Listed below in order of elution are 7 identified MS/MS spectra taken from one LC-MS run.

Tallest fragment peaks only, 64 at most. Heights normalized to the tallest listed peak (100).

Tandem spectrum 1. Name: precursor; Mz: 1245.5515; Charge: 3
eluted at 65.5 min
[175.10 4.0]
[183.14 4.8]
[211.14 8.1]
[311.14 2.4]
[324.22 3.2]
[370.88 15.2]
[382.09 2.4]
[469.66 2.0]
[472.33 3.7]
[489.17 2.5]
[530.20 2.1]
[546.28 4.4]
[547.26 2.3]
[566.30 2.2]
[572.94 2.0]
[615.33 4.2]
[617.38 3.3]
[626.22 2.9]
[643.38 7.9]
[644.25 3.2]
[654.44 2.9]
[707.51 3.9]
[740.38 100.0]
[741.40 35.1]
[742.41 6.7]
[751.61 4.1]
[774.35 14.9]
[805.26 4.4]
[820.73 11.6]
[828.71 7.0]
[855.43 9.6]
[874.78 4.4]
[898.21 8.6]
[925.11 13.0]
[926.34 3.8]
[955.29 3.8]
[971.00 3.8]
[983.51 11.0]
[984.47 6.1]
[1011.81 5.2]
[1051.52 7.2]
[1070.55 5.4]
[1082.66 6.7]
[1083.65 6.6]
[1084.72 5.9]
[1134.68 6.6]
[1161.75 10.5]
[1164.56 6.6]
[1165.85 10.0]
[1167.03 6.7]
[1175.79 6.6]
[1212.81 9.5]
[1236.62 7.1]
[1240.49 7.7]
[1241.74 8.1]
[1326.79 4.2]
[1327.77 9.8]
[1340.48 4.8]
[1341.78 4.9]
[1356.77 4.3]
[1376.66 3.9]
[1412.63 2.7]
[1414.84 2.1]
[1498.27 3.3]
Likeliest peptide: LPLPDDREDGELEEGELEDDGAEEVQDPPGGQER (confidence 90%)
Ion assignments:
[175.10 4.0] <y1>
[183.14 4.8] <a2>
[211.14 8.1] <b2>
[311.14 2.4] <unassigned>
[324.22 3.2] <b3>
[370.88 15.2] <y7²⁺>
[382.09 2.4] <unassigned>
[469.66 2.0] <unassigned>
[472.33 3.7] <y4-NH3>
[489.17 2.5] <y4>
[530.20 2.1] <unassigned>
[546.28 4.4] <y5>
[547.26 2.3] <unassigned>
[566.30 2.2] <unassigned>
[572.94 2.0] <unassigned>
[615.33 4.2] <unassigned>
[617.38 3.3] <unassigned>
[626.22 2.9] <unassigned>
[643.38 7.9] <y6>
[644.25 3.2] <y6 isotope>
[654.44 2.9] <unassigned>
[707.51 3.9] <unassigned>
[740.38 100.0] <y7>
[741.40 35.1] <y7 isotope>
[742.41 6.7] <unassigned>
[751.61 4.1] <unassigned>
[774.35 14.9] <unassigned>
[805.26 4.4] <unassigned>
[820.73 11.6] <unassigned>
[828.71 7.0] <unassigned>
[855.43 9.6] <y8>
[874.78 4.4] <unassigned>
[898.21 8.6] <b16²⁺>
[925.11 13.0] <unassigned>
[926.34 3.8] <unassigned>
[955.29 3.8] <unassigned>
[971.00 3.8] <y18²⁺>
[983.51 11.0] <y9>
[984.47 6.1] <y9 isotope>
[1011.81 5.2] <unassigned>
[1051.52 7.2] <b9>
[1070.55 5.4] <unassigned>
[1082.66 6.7] <y10>
[1083.65 6.6] <unassigned>
[1084.72 5.9] <unassigned>
[1134.68 6.6] <unassigned>
[1161.75 10.5] <unassigned>
[1164.56 6.6] <unassigned>
[1165.85 10.0] <unassigned>
[1167.03 6.7] <unassigned>
[1175.79 6.6] <unassigned>
[1212.81 9.5] <unassigned>
[1236.62 7.1] <unassigned>
[1240.49 7.7] <unassigned>
[1241.74 8.1] <unassigned>
[1326.79 4.2] <unassigned>
[1327.77 9.8] <unassigned>
[1340.48 4.8] <unassigned>
[1341.78 4.9] <unassigned>
[1356.77 4.3] <unassigned>
[1376.66 3.9] <b25²⁺>
[1412.63 2.7] <unassigned>
[1414.84 2.1] <unassigned>
[1498.27 3.3] <b27²⁺>

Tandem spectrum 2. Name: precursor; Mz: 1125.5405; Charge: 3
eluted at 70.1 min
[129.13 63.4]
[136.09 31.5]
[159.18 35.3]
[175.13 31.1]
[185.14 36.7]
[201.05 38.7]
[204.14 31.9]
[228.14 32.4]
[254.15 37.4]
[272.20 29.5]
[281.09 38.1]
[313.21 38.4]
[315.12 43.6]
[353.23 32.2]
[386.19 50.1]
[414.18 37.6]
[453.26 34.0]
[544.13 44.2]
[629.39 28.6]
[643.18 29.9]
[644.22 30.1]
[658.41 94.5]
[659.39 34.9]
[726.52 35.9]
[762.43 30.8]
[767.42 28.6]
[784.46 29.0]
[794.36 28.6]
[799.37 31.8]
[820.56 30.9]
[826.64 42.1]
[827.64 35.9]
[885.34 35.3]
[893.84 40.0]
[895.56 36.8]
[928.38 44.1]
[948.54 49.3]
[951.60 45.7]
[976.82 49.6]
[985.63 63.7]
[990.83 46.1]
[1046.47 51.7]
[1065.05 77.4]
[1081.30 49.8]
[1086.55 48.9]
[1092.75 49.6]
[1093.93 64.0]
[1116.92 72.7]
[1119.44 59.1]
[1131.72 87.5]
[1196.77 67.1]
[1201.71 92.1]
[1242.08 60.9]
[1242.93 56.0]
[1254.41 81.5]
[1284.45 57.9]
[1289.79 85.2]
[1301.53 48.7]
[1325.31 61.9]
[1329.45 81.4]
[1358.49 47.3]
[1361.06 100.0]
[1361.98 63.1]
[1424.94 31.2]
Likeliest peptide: GEAGVLQAAADMGLATQQQEGATNASHTFSSVAR (confidence 90%)
Ion assignments:
[129.13 63.4] <unassigned>
[136.09 31.5] <unassigned>
[159.18 35.3] <a2>
[175.13 31.1] <y1>
[185.14 36.7] <unassigned>
[201.05 38.7] <unassigned>
[204.14 31.9] <unassigned>
[228.14 32.4] <y2-H2O>
[254.15 37.4] <unassigned>
[272.20 29.5] <unassigned>
[281.09 38.1] <unassigned>
[313.21 38.4] <unassigned>
[315.12 43.6] <b4>
[353.23 32.2] <unassigned>
[386.19 50.1] <unassigned>
[414.18 37.6] <b5>
[453.26 34.0] <unassigned>
[544.13 44.2] <unassigned>
[629.39 28.6] <unassigned>
[643.18 29.9] <b14²⁺>
[644.22 30.1] <unassigned>
[658.41 94.5] <unassigned>
[659.39 34.9] <unassigned>
[726.52 35.9] <b8>
[762.43 30.8] <unassigned>
[767.42 28.6] <y7>
[784.46 29.0] <unassigned>
[794.36 28.6] <unassigned>
[799.37 31.8] <unassigned>
[820.56 30.9] <unassigned>
[826.64 42.1] <unassigned>
[827.64 35.9] <unassigned>
[885.34 35.3] <unassigned>
[893.84 40.0] <unassigned>
[895.56 36.8] <unassigned>
[928.38 44.1] <unassigned>
[948.54 49.3] <unassigned>
[951.60 45.7] <unassigned>
[976.82 49.6] <unassigned>
[985.63 63.7] <b20²⁺>
[990.83 46.1] <unassigned>
[1046.47 51.7] <y20²⁺>
[1065.05 77.4] <unassigned>
[1081.30 49.8] <unassigned>
[1086.55 48.9] <unassigned>
[1092.75 49.6] <unassigned>
[1093.93 64.0] <unassigned>
[1116.92 72.7] <unassigned>
[1119.44 59.1] <unassigned>
[1131.72 87.5] <unassigned>
[1196.77 67.1] <y23²⁺>
[1201.71 92.1] <unassigned>
[1242.08 60.9] <unassigned>
[1242.93 56.0] <unassigned>
[1254.41 81.5] <y24²⁺>
[1284.45 57.9] <b14>
[1289.79 85.2] <y25²⁺>
[1301.53 48.7] <unassigned>
[1325.31 61.9] <y26²⁺>
[1329.45 81.4] <unassigned>
[1358.49 47.3] <unassigned>
[1361.06 100.0] <y27²⁺>
[1361.98 63.1] <unassigned>
[1424.94 31.2] <y28²⁺>

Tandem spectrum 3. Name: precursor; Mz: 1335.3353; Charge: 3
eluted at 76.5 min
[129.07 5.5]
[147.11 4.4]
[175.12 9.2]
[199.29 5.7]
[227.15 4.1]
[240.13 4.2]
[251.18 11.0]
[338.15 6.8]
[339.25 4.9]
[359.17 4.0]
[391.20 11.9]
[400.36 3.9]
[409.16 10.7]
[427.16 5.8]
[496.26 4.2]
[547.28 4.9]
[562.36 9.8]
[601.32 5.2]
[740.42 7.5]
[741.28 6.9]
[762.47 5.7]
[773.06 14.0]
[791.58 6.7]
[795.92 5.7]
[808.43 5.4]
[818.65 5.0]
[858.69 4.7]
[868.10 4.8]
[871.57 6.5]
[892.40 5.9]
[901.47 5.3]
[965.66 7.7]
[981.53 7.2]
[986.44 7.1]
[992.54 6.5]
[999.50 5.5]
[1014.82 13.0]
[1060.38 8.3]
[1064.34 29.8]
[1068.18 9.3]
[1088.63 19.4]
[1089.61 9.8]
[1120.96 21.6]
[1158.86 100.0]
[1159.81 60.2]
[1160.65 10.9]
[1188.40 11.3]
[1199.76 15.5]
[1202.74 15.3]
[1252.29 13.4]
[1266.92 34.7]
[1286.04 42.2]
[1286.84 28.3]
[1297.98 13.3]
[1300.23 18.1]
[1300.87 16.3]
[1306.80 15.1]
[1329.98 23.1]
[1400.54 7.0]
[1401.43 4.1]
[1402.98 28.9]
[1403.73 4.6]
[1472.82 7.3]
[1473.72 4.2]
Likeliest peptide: LHSAPGLDLSKPLTAEMEHVLYEPSTVPVSQDSSNVR (confidence 90%)
Ion assignments:
[129.07 5.5] <unassigned>
[147.11 4.4] <unassigned>
[175.12 9.2] <y1>
[199.29 5.7] <unassigned>
[227.15 4.1] <unassigned>
[240.13 4.2] <unassigned>
[251.18 11.0] <b2>
[338.15 6.8] <b3>
[339.25 4.9] <unassigned>
[359.17 4.0] <unassigned>
[391.20 11.9] <b4-H2O>
[400.36 3.9] <unassigned>
[409.16 10.7] <b4>
[427.16 5.8] <unassigned>
[496.26 4.2] <unassigned>
[547.28 4.9] <unassigned>
[562.36 9.8] <y5>
[601.32 5.2] <unassigned>
[740.42 7.5] <unassigned>
[741.28 6.9] <unassigned>
[762.47 5.7] <unassigned>
[773.06 14.0] <unassigned>
[791.58 6.7] <b8>
[795.92 5.7] <unassigned>
[808.43 5.4] <unassigned>
[818.65 5.0] <unassigned>
[858.69 4.7] <unassigned>
[868.10 4.8] <unassigned>
[871.57 6.5] <unassigned>
[892.40 5.9] <y8>
[901.47 5.3] <unassigned>
[965.66 7.7] <unassigned>
[981.53 7.2] <unassigned>
[986.44 7.1] <unassigned>
[992.54 6.5] <unassigned>
[999.50 5.5] <unassigned>
[1014.82 13.0] <b19²⁺>
[1060.38 8.3] <unassigned>
[1064.34 29.8] <b20²⁺>
[1068.18 9.3] <unassigned>
[1088.63 19.4] <y10>
[1089.61 9.8] <y10 isotope>
[1120.96 21.6] <b21²⁺>
[1158.86 100.0] <unassigned>
[1159.81 60.2] <unassigned>
[1160.65 10.9] <unassigned>
[1188.40 11.3] <unassigned>
[1199.76 15.5] <b12-NH3 or y33³⁺>
[1202.74 15.3] <unassigned>
[1252.29 13.4] <y22²⁺ or y35³⁺>
[1266.92 34.7] <b23²⁺>
[1286.04 42.2] <unassigned>
[1286.84 28.3] <unassigned>
[1297.98 13.3] <y36³⁺>
[1300.23 18.1] <unassigned>
[1300.87 16.3] <unassigned>
[1306.80 15.1] <unassigned>
[1329.98 23.1] <unassigned>
[1400.54 7.0] <unassigned>
[1401.43 4.1] <unassigned>
[1402.98 28.9] <unassigned>
[1403.73 4.6] <unassigned>
[1472.82 7.3] <y14>
[1473.72 4.2] <y14 isotope>

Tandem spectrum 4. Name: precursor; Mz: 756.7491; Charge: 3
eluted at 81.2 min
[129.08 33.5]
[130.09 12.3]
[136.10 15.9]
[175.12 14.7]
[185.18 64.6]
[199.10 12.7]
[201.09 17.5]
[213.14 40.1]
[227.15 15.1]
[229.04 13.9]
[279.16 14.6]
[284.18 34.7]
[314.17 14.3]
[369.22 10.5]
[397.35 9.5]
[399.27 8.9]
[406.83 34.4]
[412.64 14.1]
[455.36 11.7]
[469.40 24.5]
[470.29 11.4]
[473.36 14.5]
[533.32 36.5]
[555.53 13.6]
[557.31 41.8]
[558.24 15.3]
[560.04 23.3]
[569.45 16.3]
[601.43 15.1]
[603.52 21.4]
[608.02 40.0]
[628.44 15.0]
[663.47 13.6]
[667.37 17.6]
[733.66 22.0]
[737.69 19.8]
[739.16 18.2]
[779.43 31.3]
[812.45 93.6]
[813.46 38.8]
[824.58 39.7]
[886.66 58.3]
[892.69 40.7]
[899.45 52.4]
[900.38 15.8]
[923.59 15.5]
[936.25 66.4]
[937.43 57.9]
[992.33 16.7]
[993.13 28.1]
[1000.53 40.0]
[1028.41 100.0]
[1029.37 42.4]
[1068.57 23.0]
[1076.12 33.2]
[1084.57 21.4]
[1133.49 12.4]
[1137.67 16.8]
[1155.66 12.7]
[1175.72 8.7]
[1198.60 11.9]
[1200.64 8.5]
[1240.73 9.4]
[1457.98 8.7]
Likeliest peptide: LRLAIQEIMSLTSPSAPPTSR (confidence 99%)
Ion assignments:
[129.08 33.5] <unassigned>
[130.09 12.3] <unassigned>
[136.10 15.9] <b2²⁺>
[175.12 14.7] <y1>
[185.18 64.6] <unassigned>
[199.10 12.7] <unassigned>
[201.09 17.5] <unassigned>
[213.14 40.1] <unassigned>
[227.15 15.1] <unassigned>
[229.04 13.9] <unassigned>
[279.16 14.6] <y5²⁺>
[284.18 34.7] <b5²⁺>
[314.17 14.3] <unassigned>
[369.22 10.5] <unassigned>
[397.35 9.5] <unassigned>
[399.27 8.9] <unassigned>
[406.83 34.4] <y8²⁺>
[412.64 14.1] <unassigned>
[455.36 11.7] <unassigned>
[469.40 24.5] <b8²⁺>
[470.29 11.4] <unassigned>
[473.36 14.5] <unassigned>
[533.32 36.5] <unassigned>
[555.53 13.6] <unassigned>
[557.31 41.8] <y5>
[558.24 15.3] <y5 isotope>
[560.04 23.3] <unassigned>
[569.45 16.3] <b10-H2O²⁺>
[601.43 15.1] <unassigned>
[603.52 21.4] <unassigned>
[608.02 40.0] <unassigned>
[628.44 15.0] <y6>
[663.47 13.6] <unassigned>
[667.37 17.6] <unassigned>
[733.66 22.0] <unassigned>
[737.69 19.8] <unassigned>
[739.16 18.2] <unassigned>
[779.43 31.3] <unassigned>
[812.45 93.6] <y8>
[813.46 38.8] <y8 isotope>
[824.58 39.7] <b7>
[886.66 58.3] <unassigned>
[892.69 40.7] <unassigned>
[899.45 52.4] <y9>
[900.38 15.8] <y9 isotope>
[923.59 15.5] <unassigned>
[936.25 66.4] <unassigned>
[937.43 57.9] <unassigned>
[992.33 16.7] <unassigned>
[993.13 28.1] <unassigned>
[1000.53 40.0] <y10>
[1028.41 100.0] <unassigned>
[1029.37 42.4] <unassigned>
[1068.57 23.0] <b9>
[1076.12 33.2] <unassigned>
[1084.57 21.4] <unassigned>
[1133.49 12.4] <unassigned>
[1137.67 16.8] <b10-H2O>
[1155.66 12.7] <b10>
[1175.72 8.7] <unassigned>
[1198.60 11.9] <unassigned>
[1200.64 8.5] <y12>
[1240.73 9.4] <unassigned>
[1457.98 8.7] <unassigned>

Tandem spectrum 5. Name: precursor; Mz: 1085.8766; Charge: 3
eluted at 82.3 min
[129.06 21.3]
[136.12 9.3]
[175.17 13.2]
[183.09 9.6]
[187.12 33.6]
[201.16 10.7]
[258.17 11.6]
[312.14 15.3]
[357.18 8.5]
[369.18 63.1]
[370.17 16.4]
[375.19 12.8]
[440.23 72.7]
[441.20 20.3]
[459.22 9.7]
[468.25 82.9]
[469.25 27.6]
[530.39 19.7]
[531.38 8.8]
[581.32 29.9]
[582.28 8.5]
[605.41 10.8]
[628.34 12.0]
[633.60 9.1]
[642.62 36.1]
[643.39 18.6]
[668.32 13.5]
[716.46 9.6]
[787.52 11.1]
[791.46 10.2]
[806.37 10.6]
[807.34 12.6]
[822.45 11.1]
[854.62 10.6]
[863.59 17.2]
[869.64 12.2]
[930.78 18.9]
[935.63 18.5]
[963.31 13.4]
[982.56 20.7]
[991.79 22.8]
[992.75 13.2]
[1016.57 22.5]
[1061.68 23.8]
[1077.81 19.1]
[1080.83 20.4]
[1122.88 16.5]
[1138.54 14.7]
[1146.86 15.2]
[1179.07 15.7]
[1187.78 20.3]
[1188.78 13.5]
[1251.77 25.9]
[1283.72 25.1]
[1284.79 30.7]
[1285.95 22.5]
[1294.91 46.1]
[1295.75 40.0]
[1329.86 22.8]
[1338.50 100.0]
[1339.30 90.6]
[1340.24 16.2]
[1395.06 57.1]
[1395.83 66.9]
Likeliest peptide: [Gln->pyro-Glu]-QAEGVLSSQEYVLSHTEMPGTLQAADAAIKK (confidence 90%)
Ion assignments:
[129.06 21.3] <y1-H2O>
[136.12 9.3] <imm. Y>
[175.17 13.2] <unassigned>
[183.09 9.6] <b2>
[187.12 33.6] <unassigned>
[201.16 10.7] <unassigned>
[258.17 11.6] <y2-NH3>
[312.14 15.3] <b3>
[357.18 8.5] <unassigned>
[369.18 63.1] <b4>
[370.17 16.4] <b4 isotope>
[375.19 12.8] <unassigned>
[440.23 72.7] <a5>
[441.20 20.3] <unassigned>
[459.22 9.7] <y4>
[468.25 82.9] <b5>
[469.25 27.6] <b5 isotope>
[530.39 19.7] <y5>
[531.38 8.8] <y5 isotope>
[581.32 29.9] <b6>
[582.28 8.5] <b6 isotope>
[605.41 10.8] <unassigned>
[628.34 12.0] <y6-NH3>
[633.60 9.1] <unassigned>
[642.62 36.1] <y13²⁺>
[643.39 18.6] <unassigned>
[668.32 13.5] <b7>
[716.46 9.6] <y7>
[787.52 11.1] <y8>
[791.46 10.2] <unassigned>
[806.37 10.6] <b15²⁺>
[807.34 12.6] <unassigned>
[822.45 11.1] <unassigned>
[854.62 10.6] <unassigned>
[863.59 17.2] <y24³⁺>
[869.64 12.2] <unassigned>
[930.78 18.9] <unassigned>
[935.63 18.5] <unassigned>
[963.31 13.4] <y27³⁺>
[982.56 20.7] <y28³⁺ or y19-H2O²⁺>
[991.79 22.8] <y19²⁺>
[992.75 13.2] <unassigned>
[1016.57 22.5] <unassigned>
[1061.68 23.8] <unassigned>
[1077.81 19.1] <unassigned>
[1080.83 20.4] <unassigned>
[1122.88 16.5] <y21²⁺>
[1138.54 14.7] <unassigned>
[1146.86 15.2] <unassigned>
[1179.07 15.7] <unassigned>
[1187.78 20.3] <unassigned>
[1188.78 13.5] <unassigned>
[1251.77 25.9] <unassigned>
[1283.72 25.1] <y13>
[1284.79 30.7] <unassigned>
[1285.95 22.5] <unassigned>
[1294.91 46.1] <y24²⁺>
[1295.75 40.0] <unassigned>
[1329.86 22.8] <unassigned>
[1338.50 100.0] <y25²⁺>
[1339.30 90.6] <unassigned>
[1340.24 16.2] <unassigned>
[1395.06 57.1] <y26²⁺>
[1395.83 66.9] <unassigned>

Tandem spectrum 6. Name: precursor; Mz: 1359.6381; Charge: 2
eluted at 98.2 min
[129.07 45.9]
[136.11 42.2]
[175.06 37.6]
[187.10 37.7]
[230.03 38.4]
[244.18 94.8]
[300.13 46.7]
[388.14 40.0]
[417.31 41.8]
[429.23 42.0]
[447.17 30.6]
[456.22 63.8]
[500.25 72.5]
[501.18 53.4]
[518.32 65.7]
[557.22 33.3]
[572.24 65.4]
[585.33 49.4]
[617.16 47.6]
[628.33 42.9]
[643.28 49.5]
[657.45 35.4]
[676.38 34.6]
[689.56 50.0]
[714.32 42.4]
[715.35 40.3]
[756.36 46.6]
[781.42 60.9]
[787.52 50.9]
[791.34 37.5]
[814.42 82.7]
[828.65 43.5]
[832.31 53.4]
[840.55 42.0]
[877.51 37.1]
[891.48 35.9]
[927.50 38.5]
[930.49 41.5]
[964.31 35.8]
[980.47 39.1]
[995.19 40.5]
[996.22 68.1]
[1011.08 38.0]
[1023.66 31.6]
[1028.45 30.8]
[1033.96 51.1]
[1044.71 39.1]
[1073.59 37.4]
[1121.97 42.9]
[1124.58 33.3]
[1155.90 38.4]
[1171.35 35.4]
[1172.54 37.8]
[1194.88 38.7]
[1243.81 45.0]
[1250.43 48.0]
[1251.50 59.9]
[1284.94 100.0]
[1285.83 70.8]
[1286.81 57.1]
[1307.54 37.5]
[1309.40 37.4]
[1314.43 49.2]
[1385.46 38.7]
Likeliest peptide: SVLFAVGSALVNCTNSYDYEEPDPK (confidence 99%)
Ion assignments:
[129.07 45.9] <y1-H2O>
[136.11 42.2] <imm. Y>
[175.06 37.6] <unassigned>
[187.10 37.7] <b2>
[230.03 38.4] <unassigned>
[244.18 94.8] <y2>
[300.13 46.7] <b3>
[388.14 40.0] <unassigned>
[417.31 41.8] <unassigned>
[429.23 42.0] <b4-H2O>
[447.17 30.6] <b4>
[456.22 63.8] <y4>
[500.25 72.5] <b5-H2O>
[501.18 53.4] <unassigned>
[518.32 65.7] <b5>
[557.22 33.3] <unassigned>
[572.24 65.4] <unassigned>
[585.33 49.4] <y5>
[617.16 47.6] <unassigned>
[628.33 42.9] <unassigned>
[643.28 49.5] <unassigned>
[657.45 35.4] <unassigned>
[676.38 34.6] <unassigned>
[689.56 50.0] <unassigned>
[714.32 42.4] <y6>
[715.35 40.3] <unassigned>
[756.36 46.6] <unassigned>
[781.42 60.9] <unassigned>
[787.52 50.9] <unassigned>
[791.34 37.5] <unassigned>
[814.42 82.7] <b9-H2O>
[828.65 43.5] <unassigned>
[832.31 53.4] <b9>
[840.55 42.0] <unassigned>
[877.51 37.1] <y7>
[891.48 35.9] <unassigned>
[927.50 38.5] <b10-H2O>
[930.49 41.5] <unassigned>
[964.31 35.8] <unassigned>
[980.47 39.1] <unassigned>
[995.19 40.5] <unassigned>
[996.22 68.1] <unassigned>
[1011.08 38.0] <unassigned>
[1023.66 31.6] <unassigned>
[1028.45 30.8] <unassigned>
[1033.96 51.1] <unassigned>
[1044.71 39.1] <b11>
[1073.59 37.4] <unassigned>
[1121.97 42.9] <unassigned>
[1124.58 33.3] <unassigned>
[1155.90 38.4] <unassigned>
[1171.35 35.4] <unassigned>
[1172.54 37.8] <unassigned>
[1194.88 38.7] <unassigned>
[1243.81 45.0] <unassigned>
[1250.43 48.0] <unassigned>
[1251.50 59.9] <unassigned>
[1284.94 100.0] <unassigned>
[1285.83 70.8] <unassigned>
[1286.81 57.1] <unassigned>
[1307.54 37.5] <unassigned>
[1309.40 37.4] <unassigned>
[1314.43 49.2] <unassigned>
[1385.46 38.7] <unassigned>

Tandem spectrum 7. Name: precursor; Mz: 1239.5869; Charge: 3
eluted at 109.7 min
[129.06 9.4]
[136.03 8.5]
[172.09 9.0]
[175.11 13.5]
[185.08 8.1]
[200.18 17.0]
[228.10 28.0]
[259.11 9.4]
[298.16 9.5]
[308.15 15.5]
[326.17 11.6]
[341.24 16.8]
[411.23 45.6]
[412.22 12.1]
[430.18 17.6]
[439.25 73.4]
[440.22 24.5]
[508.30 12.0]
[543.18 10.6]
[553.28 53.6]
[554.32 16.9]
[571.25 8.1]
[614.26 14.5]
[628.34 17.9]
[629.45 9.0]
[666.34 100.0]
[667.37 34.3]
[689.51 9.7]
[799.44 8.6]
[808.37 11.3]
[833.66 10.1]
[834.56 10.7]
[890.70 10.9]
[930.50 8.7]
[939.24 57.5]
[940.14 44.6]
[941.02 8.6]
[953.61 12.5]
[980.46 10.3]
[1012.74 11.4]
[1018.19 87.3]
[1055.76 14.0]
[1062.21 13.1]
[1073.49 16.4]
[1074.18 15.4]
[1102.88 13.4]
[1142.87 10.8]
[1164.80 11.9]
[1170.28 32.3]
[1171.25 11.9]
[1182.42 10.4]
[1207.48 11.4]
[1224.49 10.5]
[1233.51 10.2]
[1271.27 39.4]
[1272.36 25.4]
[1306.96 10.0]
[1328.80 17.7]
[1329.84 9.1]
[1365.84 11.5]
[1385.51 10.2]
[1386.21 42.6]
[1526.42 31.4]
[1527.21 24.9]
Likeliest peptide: [Gln->pyro-Glu]-QTLINIPALNDSDSEVEDISEIESNRSFSPEER (confidence 90%)
Ion assignments:
[129.06 9.4] <unassigned>
[136.03 8.5] <unassigned>
[172.09 9.0] <unassigned>
[175.11 13.5] <y1>
[185.08 8.1] <a2>
[200.18 17.0] <unassigned>
[228.10 28.0] <unassigned>
[259.11 9.4] <unassigned>
[298.16 9.5] <a3>
[308.15 15.5] <b3-H2O>
[326.17 11.6] <b3>
[341.24 16.8] <unassigned>
[411.23 45.6] <a4>
[412.22 12.1] <unassigned>
[430.18 17.6] <unassigned>
[439.25 73.4] <b4>
[440.22 24.5] <b4 isotope>
[508.30 12.0] <unassigned>
[543.18 10.6] <unassigned>
[553.28 53.6] <b5>
[554.32 16.9] <b5 isotope>
[571.25 8.1] <unassigned>
[614.26 14.5] <unassigned>
[628.34 17.9] <unassigned>
[629.45 9.0] <unassigned>
[666.34 100.0] <b6>
[667.37 34.3] <b6 isotope>
[689.51 9.7] <unassigned>
[799.44 8.6] <unassigned>
[808.37 11.3] <unassigned>
[833.66 10.1] <unassigned>
[834.56 10.7] <b8>
[890.70 10.9] <y15²⁺>
[930.50 8.7] <b9-NH3>
[939.24 57.5] <unassigned>
[940.14 44.6] <unassigned>
[941.02 8.6] <unassigned>
[953.61 12.5] <unassigned>
[980.46 10.3] <unassigned>
[1012.74 11.4] <y17²⁺>
[1018.19 87.3] <y27³⁺>
[1055.76 14.0] <y28³⁺>
[1062.21 13.1] <y18²⁺>
[1073.49 16.4] <unassigned>
[1074.18 15.4] <unassigned>
[1102.88 13.4] <unassigned>
[1142.87 10.8] <unassigned>
[1164.80 11.9] <unassigned>
[1170.28 32.3] <y20²⁺>
[1171.25 11.9] <unassigned>
[1182.42 10.4] <unassigned>
[1207.48 11.4] <unassigned>
[1224.49 10.5] <unassigned>
[1233.51 10.2] <unassigned>
[1271.27 39.4] <y22²⁺>
[1272.36 25.4] <unassigned>
[1306.96 10.0] <unassigned>
[1328.80 17.7] <y23²⁺>
[1329.84 9.1] <unassigned>
[1365.84 11.5] <unassigned>
[1385.51 10.2] <y24²⁺>
[1386.21 42.6] <unassigned>
[1526.42 31.4] <y27²⁺>
[1527.21 24.9] <unassigned>

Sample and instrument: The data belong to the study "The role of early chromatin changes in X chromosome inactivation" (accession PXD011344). Biological source: Mus musculus. Experimental condition: strain: TX1072 female embryonic stem cell line or derived clone; material: embryonic stem cell nuclear extract; extract: anti-FLAG immunoprecipitation, on-bead digest. The protease used was trypsin. Spectra from Orbitrap Fusion, fragmentation method HCD. Fragments were measured at unit resolution, so match them within 0.5 m/z.